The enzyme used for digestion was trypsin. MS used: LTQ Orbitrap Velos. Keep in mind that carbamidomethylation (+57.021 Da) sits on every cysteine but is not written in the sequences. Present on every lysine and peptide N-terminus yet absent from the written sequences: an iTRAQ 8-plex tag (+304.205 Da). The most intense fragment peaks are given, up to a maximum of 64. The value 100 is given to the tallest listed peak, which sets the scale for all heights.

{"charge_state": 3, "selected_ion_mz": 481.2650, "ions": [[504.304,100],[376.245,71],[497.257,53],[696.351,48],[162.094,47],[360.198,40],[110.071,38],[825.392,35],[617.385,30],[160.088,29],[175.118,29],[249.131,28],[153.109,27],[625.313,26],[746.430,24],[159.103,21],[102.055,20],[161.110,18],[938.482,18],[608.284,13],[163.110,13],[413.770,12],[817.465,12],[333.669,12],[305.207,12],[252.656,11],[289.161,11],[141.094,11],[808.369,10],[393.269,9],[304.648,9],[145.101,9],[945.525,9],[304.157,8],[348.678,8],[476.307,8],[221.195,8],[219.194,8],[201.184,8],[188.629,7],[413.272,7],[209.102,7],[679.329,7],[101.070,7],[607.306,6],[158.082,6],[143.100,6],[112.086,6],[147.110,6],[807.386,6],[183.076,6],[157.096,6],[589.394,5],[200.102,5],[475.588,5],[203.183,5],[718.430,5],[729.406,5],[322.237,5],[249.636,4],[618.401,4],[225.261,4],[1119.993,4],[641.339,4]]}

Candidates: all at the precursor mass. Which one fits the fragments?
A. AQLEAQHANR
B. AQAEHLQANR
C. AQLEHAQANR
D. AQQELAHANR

The answer is A. Totals of matched b and y ions: 16 for A, 6 for B, 11 for C and 9 for D.

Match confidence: 0.99
Peak labels:
101.070: Imm-Q
102.055: Imm-E
110.071: Imm-H
112.086: Imm-R-NH3
175.118: y1+
200.102: int(AQ)
209.102: int(HA)
249.131: y4++
289.161: y2+
304.648: y5-NH3++
348.678: y6++
360.198: y3+
376.245: b1+
475.588: precursor-NH3+++
476.307: a2+
497.257: y4+
504.304: b2+
589.394: a3+
608.284: y5-NH3+
617.385: b3+
625.313: y5+
679.329: y6-NH3+
696.351: y6+
729.406: b4-NH3+
746.430: b4+
807.386: y7-H2O+
808.369: y7-NH3+
817.465: b5+
825.392: y7+
938.482: y8+
945.525: b6+